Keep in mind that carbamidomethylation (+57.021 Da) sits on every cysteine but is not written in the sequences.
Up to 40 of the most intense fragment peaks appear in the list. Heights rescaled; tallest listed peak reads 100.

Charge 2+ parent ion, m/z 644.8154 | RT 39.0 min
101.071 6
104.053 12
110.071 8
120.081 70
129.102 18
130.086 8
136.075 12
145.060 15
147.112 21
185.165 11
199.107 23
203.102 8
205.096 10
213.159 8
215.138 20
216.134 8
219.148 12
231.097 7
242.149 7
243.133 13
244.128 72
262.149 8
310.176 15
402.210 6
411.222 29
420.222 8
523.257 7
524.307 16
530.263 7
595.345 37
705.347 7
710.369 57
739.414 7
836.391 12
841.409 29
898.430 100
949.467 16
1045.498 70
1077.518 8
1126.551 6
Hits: {"SGVFGMN(+0.98)ALTYK": "99%"}
Formula: C58H89N13O18S
Calculated monoisotopic mass: 1287.6169 Da
Intensity explained: 78%
Bond coverage: 10 of 11
Protein's organism: Nezara viridula
Observed mass: 1287.616 Da
Residues whose order the peaks leave open: S1-G2
Peaks accounted for: 104.053 = immonium M | 120.081 = immonium F | 129.102 = y1-H2O+ | 130.086 = y1-NH3+ | 136.075 = immonium Y | 145.060 = b2+ | 147.112 = y1+ | 205.096 = int(FG) | 215.138 = int(LT) | 216.134 = a3+ | 244.128 = b3+ | 310.176 = y2+ | 411.222 = y3+ | 523.257 = y9++ | 524.307 = y4+ | 595.345 = y5+ | 710.369 = y6+ | 841.409 = y7+ | 898.430 = y8+ | 1045.498 = y9+ | 1126.551 = y10-H2O+

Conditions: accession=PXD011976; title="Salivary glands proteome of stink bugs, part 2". Derived from Nezara viridula. Sample details: material: salivary glands; sex and stage: mature female; extract: soluble protein extract, trypsin digest. The digestion used trypsin. Source instrument: Q Exactive Plus.